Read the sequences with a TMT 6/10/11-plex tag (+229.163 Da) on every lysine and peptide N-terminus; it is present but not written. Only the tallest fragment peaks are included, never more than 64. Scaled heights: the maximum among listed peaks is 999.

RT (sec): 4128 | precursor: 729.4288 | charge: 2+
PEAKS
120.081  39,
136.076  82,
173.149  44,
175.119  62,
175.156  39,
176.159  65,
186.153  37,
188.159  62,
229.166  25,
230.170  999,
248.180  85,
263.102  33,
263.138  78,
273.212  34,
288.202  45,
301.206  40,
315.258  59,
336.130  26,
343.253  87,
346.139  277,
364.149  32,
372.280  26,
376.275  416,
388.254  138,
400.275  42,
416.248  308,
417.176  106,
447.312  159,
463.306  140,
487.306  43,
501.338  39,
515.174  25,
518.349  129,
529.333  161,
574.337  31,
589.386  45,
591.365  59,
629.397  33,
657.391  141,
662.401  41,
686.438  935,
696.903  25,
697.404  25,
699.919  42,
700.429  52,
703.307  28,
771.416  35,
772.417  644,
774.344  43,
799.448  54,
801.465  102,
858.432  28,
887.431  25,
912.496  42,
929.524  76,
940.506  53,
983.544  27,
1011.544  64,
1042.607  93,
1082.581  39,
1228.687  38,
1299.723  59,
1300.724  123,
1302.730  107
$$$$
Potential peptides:
1) WLQDPAAAK (0.99)
PTMs: only the fixed ones | Theoretical neutral mass: 1456.8444 Da | Precursor mass error: -0.9 ppm | Bonds covered: 8 of 8 | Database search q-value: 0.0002 | Order taken from the database: none
Explained peaks: 230.170 = whole tag, 686.438 = y(5), 772.417 = b(4), 376.275 = y(1), 416.248 = b(1), 529.333 = b(2), 447.312 = y(2), 657.391 = b(3), 388.254 = a(1), 518.349 = y(3), 801.465 = y(6), 1042.607 = y(8), 929.524 = y(7), 1011.544 = b(7), 940.506 = b(6), 589.386 = y(4), 912.496 = y(7)-NH3, 501.338 = a(2), 1082.581 = b(8), 629.397 = a(3), 983.544 = a(7)

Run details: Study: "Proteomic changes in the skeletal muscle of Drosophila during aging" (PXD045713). The sample derives from Drosophila melanogaster. Protease: trypsin. Instrument: Orbitrap Fusion (fragmentation by HCD).